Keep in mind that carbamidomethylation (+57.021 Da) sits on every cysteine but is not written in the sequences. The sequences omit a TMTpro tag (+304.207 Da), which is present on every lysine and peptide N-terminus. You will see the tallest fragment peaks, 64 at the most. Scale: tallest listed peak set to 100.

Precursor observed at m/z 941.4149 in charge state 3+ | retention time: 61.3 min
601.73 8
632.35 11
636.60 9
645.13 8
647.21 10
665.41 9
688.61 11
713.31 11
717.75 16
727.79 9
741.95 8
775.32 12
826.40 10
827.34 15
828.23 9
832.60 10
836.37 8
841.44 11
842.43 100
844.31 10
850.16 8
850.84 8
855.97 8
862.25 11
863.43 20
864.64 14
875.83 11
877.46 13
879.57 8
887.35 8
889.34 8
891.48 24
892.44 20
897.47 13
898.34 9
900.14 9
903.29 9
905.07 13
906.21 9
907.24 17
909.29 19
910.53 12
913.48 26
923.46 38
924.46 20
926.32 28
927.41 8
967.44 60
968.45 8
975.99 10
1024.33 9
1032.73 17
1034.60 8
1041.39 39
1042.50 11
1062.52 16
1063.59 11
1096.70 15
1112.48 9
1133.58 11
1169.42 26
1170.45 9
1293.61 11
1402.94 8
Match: EVVSLTEACCAEGADPDCYDTR
ID confidence: 90%
Modifications: only the fixed ones | Monoisotopic mass: 2821.2166 Da | Precursor mass error: +2.2 ppm | Backbone bonds with an ion: 9 of 21 | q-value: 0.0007 | Order not fixed by the main ion series: E1-V3, S4-L5, T6-E7, C10-E12, P16-R22
Annotated peaks: [(632.35, "b3"), (827.34, "b12(2+)"), (832.60, "b5"), (855.97, "b13(2+)"), (891.48, "b14(2+)"), (909.29, "y7-17"), (926.32, "y7"), (927.41, "y7 iso1"), (1024.33, "y8-17"), (1041.39, "y8"), (1042.50, "y8 iso1"), (1062.52, "b7"), (1063.59, "b7 iso1"), (1112.48, "y9"), (1133.58, "b8"), (1169.42, "y10"), (1170.45, "y10 iso1"), (1293.61, "b9")]

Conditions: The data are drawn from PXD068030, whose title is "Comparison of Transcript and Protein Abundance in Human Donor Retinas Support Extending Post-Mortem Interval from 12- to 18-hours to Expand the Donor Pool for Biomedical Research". The analysed material came from Homo sapiens. The sample: material: retina (macular punch inferior to fovea); mixed in multiplex: post-mortem interval 12 h and 18 h, 7 donors; fraction: high pH fraction 17% acetonitrile. The protease used was trypsin. How were the spectra acquired? On Orbitrap Eclipse, using CID. Fragment tolerance: 0.5 m/z.